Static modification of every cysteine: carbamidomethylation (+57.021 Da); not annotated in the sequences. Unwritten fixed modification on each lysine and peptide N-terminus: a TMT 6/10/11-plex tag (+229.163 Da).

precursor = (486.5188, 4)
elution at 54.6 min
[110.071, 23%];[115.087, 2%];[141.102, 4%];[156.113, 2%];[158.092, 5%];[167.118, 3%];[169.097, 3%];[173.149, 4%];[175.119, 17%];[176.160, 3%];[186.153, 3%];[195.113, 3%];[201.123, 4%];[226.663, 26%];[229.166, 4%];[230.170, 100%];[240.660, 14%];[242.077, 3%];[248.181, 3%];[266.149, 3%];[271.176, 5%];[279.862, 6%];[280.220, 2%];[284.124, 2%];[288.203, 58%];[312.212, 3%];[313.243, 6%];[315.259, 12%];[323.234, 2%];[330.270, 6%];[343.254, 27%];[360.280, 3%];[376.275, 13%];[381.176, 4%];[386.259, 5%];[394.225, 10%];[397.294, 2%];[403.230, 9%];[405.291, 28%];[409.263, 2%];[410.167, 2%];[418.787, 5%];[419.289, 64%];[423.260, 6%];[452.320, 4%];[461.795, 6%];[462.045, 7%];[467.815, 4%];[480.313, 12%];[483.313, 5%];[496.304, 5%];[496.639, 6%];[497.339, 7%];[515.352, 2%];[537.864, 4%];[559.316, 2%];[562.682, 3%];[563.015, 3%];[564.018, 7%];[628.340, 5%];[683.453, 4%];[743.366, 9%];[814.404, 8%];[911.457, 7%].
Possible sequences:
  LHKPPADS[Phospho]GVDLR: 99%
Modified residues: phosphorylation on S8
Chemical formula: C77[13C]8H142N21[15N]2O26P
Calculated monoisotopic mass: 1942.0443 Da
Error: +0.9 ppm
Matched intensity: 67%
Cleavages seen: 8 of 12
Protein: Monocarboxylate transporter 4 (SLC16A3, O15427)
Species: Homo sapiens
Precursor neutral mass: 1942.046 Da
Order taken from the database: P5-S8, G9-V10
Peak labels: imm. H (110.071), int. PA-CO (141.102), y1-NH3 (158.092), int. PP-CO (167.118), int. PA (169.097), y1 (175.119), int. PP (195.113), intact tag (230.170), b2 2+ (240.660), int. PPA (266.149), y2-NH3 (271.176), b3 3+ (279.862), int. PAD (284.124), y2 (288.203), b4 3+ (312.212), a1 (315.259), b1 (343.254), int. PPAD (381.176), y3 (403.230), b3 2+ (419.289), a2 (452.320), b4 2+ (467.815), b2 (480.313), y5 (559.316), y6-H3PO4 (628.340), y7-H3PO4 (743.366), y8-H3PO4 (814.404), y9-H3PO4 (911.457)

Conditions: The origin of the sample is Homo sapiens. The digesting enzyme was trypsin. Analysis was carried out on Q Exactive.